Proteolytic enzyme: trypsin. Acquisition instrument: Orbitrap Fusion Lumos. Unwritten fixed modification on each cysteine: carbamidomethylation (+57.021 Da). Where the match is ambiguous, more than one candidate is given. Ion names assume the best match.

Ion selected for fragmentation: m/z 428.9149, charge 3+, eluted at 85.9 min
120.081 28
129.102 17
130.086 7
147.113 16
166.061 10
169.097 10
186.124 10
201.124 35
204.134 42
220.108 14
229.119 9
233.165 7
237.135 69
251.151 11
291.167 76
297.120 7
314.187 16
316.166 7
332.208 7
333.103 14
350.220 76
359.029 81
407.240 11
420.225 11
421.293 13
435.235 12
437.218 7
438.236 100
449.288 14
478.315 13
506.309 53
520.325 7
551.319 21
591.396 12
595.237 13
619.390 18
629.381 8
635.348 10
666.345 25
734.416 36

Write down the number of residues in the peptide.
Residues: 12.

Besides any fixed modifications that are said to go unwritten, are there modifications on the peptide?
Negative.

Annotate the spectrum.
147.113: y1, 204.134: y2, 291.167: y3, 438.236: y4, 551.319: y5, 666.345: y6, 237.135: b2, 350.220: b3, 449.288: b4, 506.309: b5, 619.390: b6, 734.416: b7, 129.102: y1-H2O, 130.086: y1-NH3, 186.124: y2-H2O, 420.225: y4-H2O, 332.208: b3-H2O, 421.293: a4, 478.315: a5, 591.396: a6, 201.124: int LD-CO, 229.119: int LD, 251.151: int HL, 407.240: int HLVG, 120.081: F immonium

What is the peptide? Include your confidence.
VHLVGLDIFSGK (almost certain, 99%)

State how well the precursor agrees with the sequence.
m/z (calc) = 428.9152; error = -0.7 ppm.

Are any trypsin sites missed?
The peptide contains none.

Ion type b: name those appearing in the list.
b2, b3, b4, b5, b6 and b7.